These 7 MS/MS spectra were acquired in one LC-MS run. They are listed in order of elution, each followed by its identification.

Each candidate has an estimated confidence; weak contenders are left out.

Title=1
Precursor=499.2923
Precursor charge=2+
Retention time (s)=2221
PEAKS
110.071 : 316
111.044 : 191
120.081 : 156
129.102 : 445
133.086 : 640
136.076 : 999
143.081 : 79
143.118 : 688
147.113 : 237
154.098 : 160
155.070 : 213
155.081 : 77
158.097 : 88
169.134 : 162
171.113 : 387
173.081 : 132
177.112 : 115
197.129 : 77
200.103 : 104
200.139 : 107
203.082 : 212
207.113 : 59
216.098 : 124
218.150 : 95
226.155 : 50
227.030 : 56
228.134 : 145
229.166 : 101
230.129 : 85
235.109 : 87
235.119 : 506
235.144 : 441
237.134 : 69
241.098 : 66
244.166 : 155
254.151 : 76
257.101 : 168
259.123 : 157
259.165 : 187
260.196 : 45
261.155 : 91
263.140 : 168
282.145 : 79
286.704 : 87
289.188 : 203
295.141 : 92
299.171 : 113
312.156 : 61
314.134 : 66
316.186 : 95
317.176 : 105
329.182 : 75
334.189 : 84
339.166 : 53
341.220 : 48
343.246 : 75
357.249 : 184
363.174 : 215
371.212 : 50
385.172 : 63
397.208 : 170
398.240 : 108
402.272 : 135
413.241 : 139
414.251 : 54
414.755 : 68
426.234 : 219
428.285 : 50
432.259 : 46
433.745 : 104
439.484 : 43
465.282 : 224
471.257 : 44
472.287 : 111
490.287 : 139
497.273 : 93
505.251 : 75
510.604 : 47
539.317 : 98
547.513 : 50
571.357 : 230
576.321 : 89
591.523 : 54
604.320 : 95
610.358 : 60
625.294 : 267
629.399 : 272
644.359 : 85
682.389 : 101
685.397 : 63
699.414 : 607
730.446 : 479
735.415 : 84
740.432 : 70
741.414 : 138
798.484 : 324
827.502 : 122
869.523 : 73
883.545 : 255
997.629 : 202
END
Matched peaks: y(3) +PSL (316.186), y(4) +R (472.287), y(5) +V (571.357), y(6) +Q (699.414), y(7) +V (798.484), y(8) +A (869.523), b(2) +QA (200.103), b(3) +V (299.171), b(8)²⁺ (433.745), y(4)-NH3²⁺ (228.134), b(3)-NH3 (282.145), parent-H2O²⁺ (490.287)
Likeliest peptide: QAVQVRPSL - 90%
Elemental formula: C43H76N14O13; Matched intensity: 13%; Cleavages seen: 7 of 8; Species: Homo sapiens; Observed mass: 996.570 Da; Order not fixed by the main ion series: P7-S8

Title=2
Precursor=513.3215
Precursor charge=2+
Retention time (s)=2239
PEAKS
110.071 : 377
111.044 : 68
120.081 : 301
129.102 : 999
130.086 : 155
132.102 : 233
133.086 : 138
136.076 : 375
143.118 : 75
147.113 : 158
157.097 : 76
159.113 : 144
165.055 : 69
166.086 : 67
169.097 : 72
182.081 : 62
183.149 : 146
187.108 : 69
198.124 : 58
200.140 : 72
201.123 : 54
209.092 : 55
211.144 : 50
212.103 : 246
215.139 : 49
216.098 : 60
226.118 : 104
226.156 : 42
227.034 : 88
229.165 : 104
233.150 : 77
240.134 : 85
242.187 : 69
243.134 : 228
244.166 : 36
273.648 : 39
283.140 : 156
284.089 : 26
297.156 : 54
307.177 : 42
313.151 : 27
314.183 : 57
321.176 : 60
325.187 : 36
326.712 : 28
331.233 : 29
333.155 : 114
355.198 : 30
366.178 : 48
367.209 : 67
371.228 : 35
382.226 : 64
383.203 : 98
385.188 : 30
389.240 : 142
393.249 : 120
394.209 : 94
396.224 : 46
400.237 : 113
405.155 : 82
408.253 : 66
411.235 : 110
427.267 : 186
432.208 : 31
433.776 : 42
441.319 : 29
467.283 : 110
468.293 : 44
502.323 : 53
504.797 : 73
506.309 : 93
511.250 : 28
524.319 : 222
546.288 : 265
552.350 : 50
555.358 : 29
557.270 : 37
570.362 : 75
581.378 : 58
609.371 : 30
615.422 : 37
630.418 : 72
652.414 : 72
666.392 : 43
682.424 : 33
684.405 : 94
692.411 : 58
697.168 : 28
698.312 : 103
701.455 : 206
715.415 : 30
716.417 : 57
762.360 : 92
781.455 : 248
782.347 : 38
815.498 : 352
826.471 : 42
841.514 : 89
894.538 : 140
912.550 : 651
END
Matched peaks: y(1) +L (132.102), y(3) +KE (389.240), y(4) +I (502.323), y(5) +K (630.418), y(6) +A (701.455), y(7) +N (815.498), y(7)²⁺ (408.253), y(8) +P (912.550), b(2) +LP (211.144), b(3) +N (325.187), b(4) +A (396.224), b(5) +K (524.319), b(8) +IKE (894.538), y(2)-H2O (243.134), y(3)-H2O (371.228), b(3)-H2O (307.177), b(5)-H2O (506.309), a(2) (183.149), internal PNA (283.140), internal NAK (314.183), internal PNAK (411.235), internal NAKI (427.267), internal AKIK (441.319), internal PNAKIK (652.414)
Likeliest peptide: LPNAKIKEL - 99%
Elemental formula: C47H84N12O13; Matched intensity: 32%; Cleavages seen: 7 of 8; Species: Homo sapiens; Observed mass: 1024.628 Da; Order not fixed by the main ion series: K7-E8

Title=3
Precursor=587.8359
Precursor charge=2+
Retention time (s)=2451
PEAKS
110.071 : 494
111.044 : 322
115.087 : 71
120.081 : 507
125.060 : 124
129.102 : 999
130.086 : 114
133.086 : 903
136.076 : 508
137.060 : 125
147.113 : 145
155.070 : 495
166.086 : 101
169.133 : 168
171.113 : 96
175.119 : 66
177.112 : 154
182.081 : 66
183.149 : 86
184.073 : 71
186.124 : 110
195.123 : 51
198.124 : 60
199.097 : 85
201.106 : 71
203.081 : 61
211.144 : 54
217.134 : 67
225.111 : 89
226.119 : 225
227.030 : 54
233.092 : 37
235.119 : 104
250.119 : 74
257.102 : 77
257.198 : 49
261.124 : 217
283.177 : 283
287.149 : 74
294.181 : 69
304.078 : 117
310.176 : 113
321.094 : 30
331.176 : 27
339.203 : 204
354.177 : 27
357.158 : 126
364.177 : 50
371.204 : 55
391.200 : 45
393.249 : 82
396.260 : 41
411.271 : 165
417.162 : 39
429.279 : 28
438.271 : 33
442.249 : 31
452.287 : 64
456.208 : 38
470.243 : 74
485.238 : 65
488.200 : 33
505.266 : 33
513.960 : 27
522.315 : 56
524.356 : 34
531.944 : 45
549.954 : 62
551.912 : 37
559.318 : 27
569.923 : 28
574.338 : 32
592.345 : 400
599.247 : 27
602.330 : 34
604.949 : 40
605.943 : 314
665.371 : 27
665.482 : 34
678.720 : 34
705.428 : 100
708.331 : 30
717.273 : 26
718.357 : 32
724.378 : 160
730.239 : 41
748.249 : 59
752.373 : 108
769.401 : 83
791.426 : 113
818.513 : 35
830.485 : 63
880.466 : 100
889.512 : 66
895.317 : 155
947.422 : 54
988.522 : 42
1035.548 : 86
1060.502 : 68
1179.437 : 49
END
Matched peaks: y(1) +Y (182.081), y(2) +K (310.176), y(3) +K (438.271), y(5) +PG (592.345), y(6) +I (705.428), y(7) +I (818.513), y(9)²⁺ +PQ (522.315), b(3) +MPQ (357.158), b(4) +I (470.243), a(2) (201.106), a(4) (442.249), immonium Y (136.076)
Likeliest peptide: MPQIIPGKKY - 90%
Elemental formula: C55H91N13O13S; Matched intensity: 14%; Cleavages seen: 7 of 9; Species: Homo sapiens; Observed mass: 1173.657 Da; Order not fixed by the main ion series: P2-Q3, P6-G7

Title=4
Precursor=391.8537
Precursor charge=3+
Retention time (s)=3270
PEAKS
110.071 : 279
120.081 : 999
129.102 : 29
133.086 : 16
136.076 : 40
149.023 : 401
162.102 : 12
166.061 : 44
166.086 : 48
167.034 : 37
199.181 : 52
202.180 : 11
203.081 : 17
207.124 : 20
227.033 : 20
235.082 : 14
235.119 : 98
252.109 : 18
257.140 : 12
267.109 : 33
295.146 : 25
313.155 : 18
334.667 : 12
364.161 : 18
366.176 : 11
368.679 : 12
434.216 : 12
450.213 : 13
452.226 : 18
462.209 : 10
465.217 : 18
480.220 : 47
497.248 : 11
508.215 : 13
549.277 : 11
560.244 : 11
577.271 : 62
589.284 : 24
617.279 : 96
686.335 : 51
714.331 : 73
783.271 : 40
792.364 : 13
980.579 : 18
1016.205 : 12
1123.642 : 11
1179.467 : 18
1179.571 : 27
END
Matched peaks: y(1) +F (166.086), y(2) +F (313.155), y(3) +H (450.213), y(6) +EVN (792.364), y(7)²⁺ +H (465.217), y(2)-H2O (295.146), internal PH-CO (207.124), internal PH (235.119), internal NH (252.109), internal HE (267.109), internal PHE (364.161), internal HEV (366.176), internal HEVN (480.220), internal PHEVN (577.271), internal PHEVNH (714.331), immonium H (110.071), immonium F (120.081)
Likeliest peptide: FPHEVNHFF - 99%
Elemental formula: C58H72N14O13; Matched intensity: 62%; Cleavages seen: 5 of 8; Species: Homo sapiens; Observed mass: 1172.539 Da; Order not fixed by the main ion series: F1-P2, E4-N6

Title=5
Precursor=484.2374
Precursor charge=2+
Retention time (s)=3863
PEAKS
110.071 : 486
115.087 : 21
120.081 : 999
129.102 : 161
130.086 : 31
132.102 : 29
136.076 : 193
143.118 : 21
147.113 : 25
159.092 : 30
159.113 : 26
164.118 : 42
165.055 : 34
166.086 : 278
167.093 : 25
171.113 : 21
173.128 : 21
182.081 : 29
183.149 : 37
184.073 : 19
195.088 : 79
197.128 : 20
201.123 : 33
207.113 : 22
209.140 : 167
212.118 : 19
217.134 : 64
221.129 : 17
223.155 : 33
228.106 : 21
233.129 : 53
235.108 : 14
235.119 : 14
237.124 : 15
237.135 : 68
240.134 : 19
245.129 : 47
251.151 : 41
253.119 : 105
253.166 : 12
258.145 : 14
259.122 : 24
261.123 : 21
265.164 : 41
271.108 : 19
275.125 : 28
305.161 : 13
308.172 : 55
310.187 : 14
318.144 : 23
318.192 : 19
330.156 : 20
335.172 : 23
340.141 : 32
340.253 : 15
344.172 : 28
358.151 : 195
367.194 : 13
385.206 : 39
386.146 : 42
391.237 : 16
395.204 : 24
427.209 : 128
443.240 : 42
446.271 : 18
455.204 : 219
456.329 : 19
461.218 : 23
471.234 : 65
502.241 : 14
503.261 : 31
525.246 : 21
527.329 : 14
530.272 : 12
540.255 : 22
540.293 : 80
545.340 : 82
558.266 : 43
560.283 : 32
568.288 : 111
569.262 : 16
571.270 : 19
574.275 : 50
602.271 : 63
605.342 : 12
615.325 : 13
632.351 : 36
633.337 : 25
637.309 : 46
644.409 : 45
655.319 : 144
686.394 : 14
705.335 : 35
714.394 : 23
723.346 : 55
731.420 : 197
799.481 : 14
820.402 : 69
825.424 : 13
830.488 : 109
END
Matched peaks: y(1) +F (166.086), y(2) +S (253.119), y(4) +HL (503.261), y(5) +G (560.283), y(6) +Y (723.346), y(7) +P (820.402), b(2) +FP (245.129), b(5) +YGH (602.271), y(2)-H2O (235.108), y(6)-H2O (705.335), a(2) (217.134), a(5) (574.275), internal GH-CO (167.093), internal LS-CO (173.128), internal GH (195.088), internal LS (201.123), internal HL-CO (223.155), internal PY-CO (233.129), internal HL (251.151), internal PY (261.123), internal GHL (308.172), internal PYG (318.144), internal YGH (358.151), internal GHLS (395.204), internal PYGH (455.204), internal YGHL (471.234), internal PYGHL (568.288), internal PYGHLS (655.319), immonium H (110.071), immonium F (120.081), immonium Y (136.076)
Likeliest peptide: FPYGHLSF - 99%
Elemental formula: C49H62N10O11; Matched intensity: 60%; Cleavages seen: 7 of 7; Species: Homo sapiens; Observed mass: 966.460 Da; Order not fixed by the main ion series: none

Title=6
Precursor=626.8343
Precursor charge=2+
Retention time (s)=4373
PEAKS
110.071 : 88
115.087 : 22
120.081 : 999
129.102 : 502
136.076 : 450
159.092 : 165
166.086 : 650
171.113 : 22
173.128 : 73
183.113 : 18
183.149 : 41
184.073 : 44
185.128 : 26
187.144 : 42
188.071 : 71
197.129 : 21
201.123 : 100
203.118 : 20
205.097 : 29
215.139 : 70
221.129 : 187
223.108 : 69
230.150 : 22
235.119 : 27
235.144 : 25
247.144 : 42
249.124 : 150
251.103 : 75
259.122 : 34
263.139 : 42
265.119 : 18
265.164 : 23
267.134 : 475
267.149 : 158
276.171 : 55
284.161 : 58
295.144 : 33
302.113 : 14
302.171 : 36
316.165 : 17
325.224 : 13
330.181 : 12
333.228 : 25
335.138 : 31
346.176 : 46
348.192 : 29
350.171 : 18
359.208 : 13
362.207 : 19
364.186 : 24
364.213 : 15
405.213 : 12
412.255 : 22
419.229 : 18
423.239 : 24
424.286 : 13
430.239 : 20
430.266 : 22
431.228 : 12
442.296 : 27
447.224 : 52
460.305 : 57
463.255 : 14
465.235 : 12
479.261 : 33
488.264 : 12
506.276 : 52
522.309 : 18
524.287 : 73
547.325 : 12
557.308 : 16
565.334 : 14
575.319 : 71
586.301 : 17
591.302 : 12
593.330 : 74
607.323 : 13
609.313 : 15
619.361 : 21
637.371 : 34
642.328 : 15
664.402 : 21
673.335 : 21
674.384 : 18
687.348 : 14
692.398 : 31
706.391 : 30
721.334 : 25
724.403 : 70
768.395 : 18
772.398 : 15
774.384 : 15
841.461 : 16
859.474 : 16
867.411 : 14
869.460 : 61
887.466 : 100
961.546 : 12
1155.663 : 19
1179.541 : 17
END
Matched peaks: y(1) +F (166.086), y(2) +T (267.134), b(2) +FF (295.144), b(3) +K (423.239), b(4) +T (524.287), b(5) +L (637.371), b(6) +S (724.403), b(7) +Y (887.466), y(2)-H2O (249.124), y(3)-H2O (348.192), b(4)-H2O (506.276), b(5)-H2O (619.361), b(6)-H2O (706.391), b(7)-H2O (869.460), a(2) (267.149), a(7) (859.474), internal LS-CO (173.128), internal LS-H2O (183.113), internal TL-CO (187.144), internal TL-H2O (197.129), internal LS (201.123), internal TL (215.139), internal SY-CO (223.108), internal KT (230.150), internal YV-CO (235.144), internal SY (251.103), internal YV (263.139), internal FK (276.171), internal TLS-H2O (284.161), internal TLS (302.171), internal LSY-H2O (346.176), internal SYV (350.171), internal LSY (364.186), internal KTLS (430.266), internal LSYV (463.255), internal TLSY (465.235), immonium F (120.081), immonium Y (136.076)
Likeliest peptide: FFKTLSYVTF - 99%
Elemental formula: C64H89N11O15; Matched intensity: 65%; Cleavages seen: 8 of 9; Species: Homo sapiens; Observed mass: 1251.654 Da; Order not fixed by the main ion series: none

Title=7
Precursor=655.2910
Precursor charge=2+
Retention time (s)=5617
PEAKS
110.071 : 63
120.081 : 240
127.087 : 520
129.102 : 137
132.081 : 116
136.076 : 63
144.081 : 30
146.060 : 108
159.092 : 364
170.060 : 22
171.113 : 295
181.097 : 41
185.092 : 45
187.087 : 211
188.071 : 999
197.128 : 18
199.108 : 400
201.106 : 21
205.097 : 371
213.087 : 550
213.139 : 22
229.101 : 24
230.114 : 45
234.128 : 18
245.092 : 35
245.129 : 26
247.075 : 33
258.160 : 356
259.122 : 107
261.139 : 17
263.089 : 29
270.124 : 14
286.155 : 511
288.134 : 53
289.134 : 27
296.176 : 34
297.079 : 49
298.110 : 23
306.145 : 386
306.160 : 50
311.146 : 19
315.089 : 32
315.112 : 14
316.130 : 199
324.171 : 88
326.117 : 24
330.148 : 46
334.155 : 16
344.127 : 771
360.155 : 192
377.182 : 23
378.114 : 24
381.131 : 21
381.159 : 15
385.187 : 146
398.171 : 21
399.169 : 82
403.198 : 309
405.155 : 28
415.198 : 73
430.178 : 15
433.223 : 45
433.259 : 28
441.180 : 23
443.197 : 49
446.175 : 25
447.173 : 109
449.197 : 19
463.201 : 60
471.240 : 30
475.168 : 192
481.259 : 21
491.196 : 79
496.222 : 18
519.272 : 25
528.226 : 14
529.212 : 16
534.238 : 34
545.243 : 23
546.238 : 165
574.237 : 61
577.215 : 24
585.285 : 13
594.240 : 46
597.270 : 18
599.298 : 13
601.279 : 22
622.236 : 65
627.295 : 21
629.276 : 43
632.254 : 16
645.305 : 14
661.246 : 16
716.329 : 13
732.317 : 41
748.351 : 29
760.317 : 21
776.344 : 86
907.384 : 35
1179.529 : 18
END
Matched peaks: y(1) +W (205.097), y(2) +T (306.145), y(3) +P (403.198), y(4) +M (534.238), b(2) +VW (286.155), b(3) +F (433.223), b(5) +PD (645.305), b(6) +M (776.344), b(7) +M (907.384), y(1)-H2O (187.087), y(2)-H2O (288.134), y(3)-H2O (385.187), b(5)-H2O (627.295), a(2) (258.160), a(6) (748.351), internal MPT (330.148), internal PDM (344.127), internal FPD (360.155), internal DMM (378.114), internal PDMM (475.168), internal FPDM (491.196), internal WFPD (546.238), immonium F (120.081), immonium W (159.092)
Likeliest peptide: VWFPDMMPTW - 99%
Elemental formula: C64H84N12O14S2; Matched intensity: 46%; Cleavages seen: 7 of 9; Species: Homo sapiens; Observed mass: 1308.567 Da; Order not fixed by the main ion series: V1-W2, P4-D5

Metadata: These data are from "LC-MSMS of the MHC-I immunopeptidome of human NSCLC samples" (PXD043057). Sample source (organism): Homo sapiens. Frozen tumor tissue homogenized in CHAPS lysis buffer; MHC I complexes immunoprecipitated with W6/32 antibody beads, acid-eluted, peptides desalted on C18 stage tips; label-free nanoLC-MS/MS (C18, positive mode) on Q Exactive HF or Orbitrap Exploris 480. Conditions of this sample: material: lung tumor tissue; clinical group: non-small cell lung carcinoma; extract: MHC class I immunoprecipitation (W6/32), eluted peptides. The samples were not digested with a protease.